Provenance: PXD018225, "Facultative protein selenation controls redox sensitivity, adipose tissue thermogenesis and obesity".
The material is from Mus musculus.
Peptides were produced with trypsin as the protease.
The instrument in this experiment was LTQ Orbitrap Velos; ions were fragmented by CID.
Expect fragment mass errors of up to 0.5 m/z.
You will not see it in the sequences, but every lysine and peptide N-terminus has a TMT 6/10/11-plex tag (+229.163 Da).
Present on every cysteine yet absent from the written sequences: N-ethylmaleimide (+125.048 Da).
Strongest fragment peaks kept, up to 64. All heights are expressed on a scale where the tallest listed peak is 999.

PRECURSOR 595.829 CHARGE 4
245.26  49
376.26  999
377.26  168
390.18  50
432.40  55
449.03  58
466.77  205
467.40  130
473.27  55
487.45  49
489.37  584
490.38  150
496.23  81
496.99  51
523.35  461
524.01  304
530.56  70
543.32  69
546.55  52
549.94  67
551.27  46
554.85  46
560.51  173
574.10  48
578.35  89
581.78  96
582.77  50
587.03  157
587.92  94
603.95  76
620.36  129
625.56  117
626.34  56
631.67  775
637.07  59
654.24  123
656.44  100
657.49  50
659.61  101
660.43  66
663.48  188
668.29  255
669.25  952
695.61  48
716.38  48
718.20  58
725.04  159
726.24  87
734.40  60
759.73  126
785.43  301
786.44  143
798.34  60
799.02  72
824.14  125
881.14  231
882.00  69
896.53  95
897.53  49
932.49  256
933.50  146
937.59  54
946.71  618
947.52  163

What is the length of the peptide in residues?
It contains 16 residues.

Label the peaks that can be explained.
y2++ (245.26), y1 (376.26), y1 isotope (377.26), b6++ (466.77), y2 (489.37), y2 isotope (490.38), y6++ (496.23), b7++ (523.35), b3 (543.32), y7++ (560.51), y8++ (603.95), y3 (620.36), b9++ (631.67), b4 (656.44), b4 isotope (657.49), y9++ (668.29), y10++ (725.04), y4 (734.40), b11++ (759.73), b5 (785.43), b5 isotope (786.44), y11++ (798.34), b12++ (824.14), b13++ (881.14), b6 (932.49), b6 isotope (933.50), b14++ (946.71)

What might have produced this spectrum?
1. AELLEFLESQQENMIK (prob. 99%)

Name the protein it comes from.
DnaJ heat shock protein family (Hsp40) member C13 (Dnajc13, D4AFX7), residues 1655 to 1670.

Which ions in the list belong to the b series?
b3, b4, b5, b6, b7, b9, b11, b12, b13 and b14.